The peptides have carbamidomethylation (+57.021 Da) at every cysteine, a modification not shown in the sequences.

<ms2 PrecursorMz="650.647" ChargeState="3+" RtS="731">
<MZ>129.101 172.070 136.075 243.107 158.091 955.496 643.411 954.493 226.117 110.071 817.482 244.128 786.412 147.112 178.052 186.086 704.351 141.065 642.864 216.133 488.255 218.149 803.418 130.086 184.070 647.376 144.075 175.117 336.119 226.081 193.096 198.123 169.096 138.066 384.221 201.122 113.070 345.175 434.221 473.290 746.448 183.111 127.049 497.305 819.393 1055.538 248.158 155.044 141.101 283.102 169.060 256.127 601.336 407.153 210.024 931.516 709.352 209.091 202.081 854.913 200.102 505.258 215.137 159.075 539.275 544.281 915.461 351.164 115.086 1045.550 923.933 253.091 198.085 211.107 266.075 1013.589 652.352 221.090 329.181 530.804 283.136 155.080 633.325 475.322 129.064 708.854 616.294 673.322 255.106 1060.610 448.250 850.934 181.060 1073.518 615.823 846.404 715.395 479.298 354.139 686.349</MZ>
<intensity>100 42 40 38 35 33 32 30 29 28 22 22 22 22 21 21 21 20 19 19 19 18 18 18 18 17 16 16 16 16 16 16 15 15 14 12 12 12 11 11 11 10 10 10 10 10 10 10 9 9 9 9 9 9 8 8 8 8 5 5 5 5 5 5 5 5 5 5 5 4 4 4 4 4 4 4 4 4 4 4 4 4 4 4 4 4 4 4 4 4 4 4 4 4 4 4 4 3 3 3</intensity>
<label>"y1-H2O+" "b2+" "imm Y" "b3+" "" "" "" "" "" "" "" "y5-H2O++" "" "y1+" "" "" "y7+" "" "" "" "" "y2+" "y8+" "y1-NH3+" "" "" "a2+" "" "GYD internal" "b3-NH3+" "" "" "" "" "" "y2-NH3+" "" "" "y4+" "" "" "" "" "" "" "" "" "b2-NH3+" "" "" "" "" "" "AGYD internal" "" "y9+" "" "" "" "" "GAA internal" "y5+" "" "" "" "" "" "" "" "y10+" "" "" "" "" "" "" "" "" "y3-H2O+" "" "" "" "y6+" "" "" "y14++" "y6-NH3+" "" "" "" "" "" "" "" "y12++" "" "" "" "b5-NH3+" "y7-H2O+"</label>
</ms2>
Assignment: NGAAGYDAANNKVAQASEAK
Posterior probability: 0.99
PTMs: none
Elemental formula: C80H128N26O31
Theoretical neutral mass: 1948.9239 Da
Intensity explained: 38%
Backbone bonds with an ion: 13 of 19
Measured neutral mass: 1948.919 Da
Residues the ladder does not order: N1-G2, A4-Y6, D7-A8, A9-N10, S17-E18
Probable second peptide in the scan: EVGTEGQLGGQAR, charge 2, m/z 651.32; its peaks: 175.117 y1+, 488.255 y5+, 601.336 y6+, 786.412 y8+, 915.461 y9+

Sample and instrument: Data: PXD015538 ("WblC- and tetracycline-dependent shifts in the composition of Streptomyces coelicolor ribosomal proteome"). The sample was sourced from Streptomyces coelicolor A3(2). Conditions of this sample: strain: A3(2); material: 70S ribosome fraction; genotype: wild type; treatment: untreated. Proteolysis was carried out with trypsin. MS instrument: Q Exactive | fragmentation: HCD.